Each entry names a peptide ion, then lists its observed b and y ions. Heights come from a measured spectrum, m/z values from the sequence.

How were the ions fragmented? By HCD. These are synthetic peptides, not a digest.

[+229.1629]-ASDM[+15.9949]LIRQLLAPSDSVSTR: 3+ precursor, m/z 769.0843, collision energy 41
m=549.299 i=999 = y5
m=503.266 i=589 = b3
m=175.119 i=519 = y1
m=848.411 i=440 = y8
m=919.448 i=260 = y9
m=301.207 i=180 = b1
m=1032.532 i=170 = y10
m=763.386 i=110 = b5
m=650.302 i=100 = b4
m=729.421 i=100 = b11 2+
m=276.167 i=90 = y2
m=693.902 i=90 = b10 2+
m=828.476 i=90 = y15 2+
m=388.239 i=80 = b2
m=751.358 i=80 = y7
m=1145.616 i=80 = y11
m=1273.675 i=70 = y12
m=363.199 i=60 = y3
m=715.392 i=60 = y13 2+
m=664.326 i=50 = y6
m=876.470 i=50 = b6
m=424.709 i=40 = y8 2+
m=462.267 i=40 = y4
m=637.360 i=40 = b9 2+
m=922.493 i=40 = b15 2+
m=580.818 i=30 = b8 2+
m=771.934 i=30 = y14 2+
m=1015.543 i=30 = b17 2+
m=516.789 i=20 = b7 2+
m=972.027 i=20 = b16 2+

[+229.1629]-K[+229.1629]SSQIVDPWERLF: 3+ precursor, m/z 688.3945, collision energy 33
m=608.869 i=999 = b7 2+
m=847.446 i=430 = y6
m=445.279 i=170 = b4 2+
m=501.821 i=150 = b5 2+
m=551.355 i=100 = b6 2+
m=381.250 i=40 = b3 2+
m=435.271 i=40 = y3
m=657.395 i=30 = b8 2+
m=294.218 i=20 = b1 2+
m=337.734 i=20 = b2 2+
m=424.227 i=20 = y6 2+
m=750.435 i=20 = b9 2+
m=962.473 i=20 = y7
m=166.086 i=10 = y1
m=814.956 i=10 = b10 2+
m=889.551 i=10 = b4

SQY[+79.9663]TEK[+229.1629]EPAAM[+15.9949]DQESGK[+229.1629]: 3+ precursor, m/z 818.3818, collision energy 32
m=520.329 i=999 = y3
m=639.813 i=749 = y10 2+
m=649.372 i=669 = y4
m=1175.518 i=659 = b7
m=433.297 i=519 = y2
m=892.457 i=490 = y6
m=216.098 i=360 = b2
m=459.128 i=350 = b3
m=777.430 i=350 = y5
m=588.263 i=250 = b7 2+
m=707.826 i=190 = b10 2+
m=998.009 i=190 = y14 2+
m=1110.530 i=180 = y8
m=376.276 i=160 = y1
m=1039.493 i=160 = y7
m=672.308 i=150 = b9 2+
m=523.742 i=130 = b6 2+
m=1278.620 i=110 = y10
m=1343.608 i=110 = b9
m=636.789 i=90 = b8 2+
m=1119.524 i=90 = y15 2+
m=1414.645 i=90 = b10
m=520.250 i=80 = y7 2+
m=781.344 i=80 = b11 2+
m=560.175 i=70 = b4
m=947.485 i=70 = y13 2+
m=1181.567 i=70 = y9
m=882.964 i=60 = y12 2+
m=902.887 i=60 = b13 2+
m=555.769 i=50 = y8 2+

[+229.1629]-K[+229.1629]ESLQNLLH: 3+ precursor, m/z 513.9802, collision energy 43
m=156.077 i=999 = y1
m=522.826 i=949 = b5 2+
m=579.848 i=889 = b6 2+
m=458.797 i=340 = b4 2+
m=402.255 i=320 = b3 2+
m=358.739 i=100 = b2 2+
m=269.161 i=70 = y2
m=916.587 i=70 = b4
m=1158.688 i=70 = b6
m=803.503 i=50 = b3
m=1044.645 i=50 = b5
m=636.390 i=40 = b7 2+
m=587.428 i=30 = b1
m=716.471 i=30 = b2
m=294.218 i=20 = b1 2+

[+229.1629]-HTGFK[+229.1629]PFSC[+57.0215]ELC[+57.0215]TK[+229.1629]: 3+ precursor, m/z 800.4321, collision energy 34
m=637.354 i=999 = y3
m=515.316 i=879 = b5 2+
m=1017.034 i=759 = y13 2+
m=367.229 i=739 = b1
m=1370.665 i=699 = y9
m=376.276 i=589 = y1
m=966.510 i=539 = y12 2+
m=477.323 i=509 = y2
m=825.429 i=470 = b10 2+
m=750.438 i=440 = y4
m=468.277 i=320 = b2
m=881.971 i=300 = b11 2+
m=1126.543 i=280 = y7
m=864.465 i=270 = y10 2+
m=879.481 i=240 = y5
m=1029.625 i=200 = b5
m=672.367 i=190 = b4
m=937.999 i=170 = y11 2+
m=525.298 i=160 = b3
m=1039.511 i=160 = y6
m=680.893 i=130 = b8 2+
m=961.987 i=130 = b12 2+
m=760.908 i=90 = b9 2+
m=1273.612 i=80 = y8
m=563.842 i=70 = b6 2+

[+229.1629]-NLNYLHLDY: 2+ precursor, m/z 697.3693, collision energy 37
m=734.403 i=999 = b4
m=571.340 i=839 = b3
m=847.488 i=739 = b5
m=457.297 i=160 = b2
m=492.777 i=160 = b6 2+
m=344.213 i=130 = b1
m=606.832 i=80 = b8 2+
m=547.251 i=70 = y4
m=297.108 i=50 = y2
m=182.081 i=30 = y1
m=549.319 i=20 = b7 2+
m=984.546 i=20 = b6

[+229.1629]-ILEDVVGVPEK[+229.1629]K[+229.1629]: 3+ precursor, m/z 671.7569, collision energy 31
m=480.318 i=999 = y4 2+
m=959.629 i=549 = y4
m=657.431 i=480 = y8 2+
m=836.008 i=420 = y11 2+
m=700.408 i=360 = b4
m=955.566 i=350 = b7
m=1054.635 i=260 = b8
m=558.363 i=250 = y6 2+
m=799.476 i=250 = b5
m=343.254 i=190 = b1
m=607.897 i=140 = y7 2+
m=779.466 i=140 = y10 2+
m=714.945 i=130 = y9 2+
m=898.545 i=130 = b6
m=367.270 i=120 = y2 2+
m=585.381 i=100 = b3
m=1115.719 i=100 = y6
m=456.338 i=90 = b2
m=529.852 i=90 = y5 2+
m=376.276 i=60 = y1
m=819.498 i=60 = b11 2+
m=733.534 i=40 = y2
m=862.576 i=40 = y3
m=1214.787 i=20 = y7
m=1280.730 i=20 = b10